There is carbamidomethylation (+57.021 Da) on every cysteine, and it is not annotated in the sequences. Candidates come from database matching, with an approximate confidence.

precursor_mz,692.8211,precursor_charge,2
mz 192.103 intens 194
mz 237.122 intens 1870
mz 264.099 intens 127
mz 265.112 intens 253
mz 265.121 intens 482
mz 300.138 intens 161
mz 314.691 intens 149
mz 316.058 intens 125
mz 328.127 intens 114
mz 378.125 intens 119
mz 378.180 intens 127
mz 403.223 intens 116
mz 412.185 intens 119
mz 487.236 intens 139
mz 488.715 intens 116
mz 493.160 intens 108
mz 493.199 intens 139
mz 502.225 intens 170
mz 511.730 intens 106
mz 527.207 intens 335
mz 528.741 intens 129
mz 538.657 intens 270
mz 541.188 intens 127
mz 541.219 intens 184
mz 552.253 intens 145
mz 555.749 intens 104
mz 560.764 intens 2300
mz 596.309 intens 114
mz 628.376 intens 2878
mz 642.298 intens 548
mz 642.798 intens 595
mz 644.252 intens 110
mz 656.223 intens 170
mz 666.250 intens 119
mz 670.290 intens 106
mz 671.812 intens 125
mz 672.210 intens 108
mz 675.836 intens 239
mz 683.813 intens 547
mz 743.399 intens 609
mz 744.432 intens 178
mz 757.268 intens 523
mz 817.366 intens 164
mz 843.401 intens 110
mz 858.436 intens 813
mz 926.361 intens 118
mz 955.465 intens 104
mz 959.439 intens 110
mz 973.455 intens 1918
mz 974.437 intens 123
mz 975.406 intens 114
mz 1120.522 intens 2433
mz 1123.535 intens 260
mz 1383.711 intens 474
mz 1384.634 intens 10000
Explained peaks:
403.223: y3 +VER
628.376: y5 +PK
314.691: y5(2+)
743.399: y6 +D
858.436: y7 +D
973.455: y8 +D
487.236: y8(2+)
1120.522: y9 +F
560.764: y9(2+)
642.298: y10(2+) +Y
265.121: b2 +TY
412.185: b3 +F
527.207: b4 +D
757.268: b6 +DD
552.253: y9-NH3(2+)
237.122: a2
683.813: precursor-H2O(2+)
1384.634: precursor
541.188: int YFDD
642.798: y10(2+) M+1
Match: TYFDDDPKVER
Match probability: 99%
Chemical formula: C61H89N15O22; Intensity explained: 83%; Bonds covered: 7 of 10; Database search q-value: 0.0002; Protein match: Glutathionylspermidine synthase family (CCNA_02446, A0A0H3CAN6); Residues: 285-295; Precursor neutral mass: 1383.628 Da

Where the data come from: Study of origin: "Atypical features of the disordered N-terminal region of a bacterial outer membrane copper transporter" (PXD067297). The sample material stems from Caulobacter vibrioides NA1000. Recorded for this sample: strain: NA1000; medium: PYE. Protease used: trypsin. The measurements were made on timsTOF Pro.